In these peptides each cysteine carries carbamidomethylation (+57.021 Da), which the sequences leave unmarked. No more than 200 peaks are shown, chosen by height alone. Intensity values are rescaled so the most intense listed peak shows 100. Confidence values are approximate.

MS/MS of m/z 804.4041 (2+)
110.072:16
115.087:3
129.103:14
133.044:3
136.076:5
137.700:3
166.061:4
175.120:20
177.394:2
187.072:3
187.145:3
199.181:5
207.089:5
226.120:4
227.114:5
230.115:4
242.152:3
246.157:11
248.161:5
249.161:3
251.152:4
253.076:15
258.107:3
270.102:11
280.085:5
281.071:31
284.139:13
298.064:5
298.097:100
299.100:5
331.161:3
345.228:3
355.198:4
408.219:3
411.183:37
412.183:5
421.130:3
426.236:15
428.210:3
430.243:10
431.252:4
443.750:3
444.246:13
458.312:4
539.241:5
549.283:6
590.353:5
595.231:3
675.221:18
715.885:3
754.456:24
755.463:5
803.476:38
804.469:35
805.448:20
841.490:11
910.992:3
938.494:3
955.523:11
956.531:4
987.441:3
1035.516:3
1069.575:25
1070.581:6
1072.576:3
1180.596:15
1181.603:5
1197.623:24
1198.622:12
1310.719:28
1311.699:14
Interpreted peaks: 175.120 = y1 | 246.157 = y2 | 345.228 = y3 | 458.312 = y4 | 754.456 = y7 | 841.490 = y8 | 955.523 = y9 | 1069.575 = y10 | 1197.623 = y11 | 1310.719 = y12 | 298.097 = b2 | 411.183 = b3 | 539.241 = b4 | 938.494 = y9-NH3 | 1180.596 = y11-NH3 | 715.885 = y13-NH3++ | 280.085 = b2-H2O | 133.044 = a1 | 270.102 = a2 | 242.152 = int LQ | 251.152 = int HL | 110.072 = Imm-H | 299.100 = b2 isotope | 412.183 = b3 isotope | 755.463 = y7 isotope | 956.531 = y9 isotope | 1070.581 = y10 isotope | 1181.603 = y11-NH3 isotope | 1198.622 = y11 isotope
First choice: CHLQNNSPAQLVAR
Match probability: 99%
Formula: C66H110N24O21S
Precursor error: -3.8 ppm
Cleavages seen: 10 of 13
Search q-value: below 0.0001
Species: Neurospora crassa
Precursor neutral mass: 1606.794 Da

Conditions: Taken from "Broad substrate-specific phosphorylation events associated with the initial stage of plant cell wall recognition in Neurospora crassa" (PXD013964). The origin of the sample is Neurospora crassa. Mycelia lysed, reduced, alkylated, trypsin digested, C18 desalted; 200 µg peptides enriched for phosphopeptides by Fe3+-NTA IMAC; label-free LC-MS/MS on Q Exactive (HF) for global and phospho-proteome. Sample details: strain: FGSC 2489; genotype: wild type; medium: Vogel's salts, pre-grown on 2% sucrose; treatment: D-xylose; dose: 2 mM; time: 2 minute. Cleavage enzyme: trypsin.